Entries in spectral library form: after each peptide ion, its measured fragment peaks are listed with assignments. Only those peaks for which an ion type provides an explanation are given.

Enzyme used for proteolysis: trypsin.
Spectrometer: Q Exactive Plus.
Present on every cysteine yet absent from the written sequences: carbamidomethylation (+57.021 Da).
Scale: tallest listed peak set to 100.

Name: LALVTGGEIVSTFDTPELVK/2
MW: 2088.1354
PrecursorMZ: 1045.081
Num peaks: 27
185.128 56 b2
185.164 19 internal LV-CO
199.107 18 internal TP
213.159 7 internal LV
227.102 100 internal PE
284.196 7 internal ALV
298.212 87 b3
310.138 7 internal TPE-H2O
328.149 9 internal TPE
345.140 9 internal TGGE
369.285 17 a4
397.281 10 b4
480.314 6 b5-H2O
498.327 18 b5
585.361 65 y5
686.408 43 y6
723.401 9 b8-H2O
741.417 39 b8
801.433 19 y7
854.500 10 b9
948.495 27 y8
1049.540 27 y9
1136.586 95 y10
1235.652 81 y11
1348.738 47 y12
1591.825 46 y15
1692.865 74 y16
Posterior probability: 90%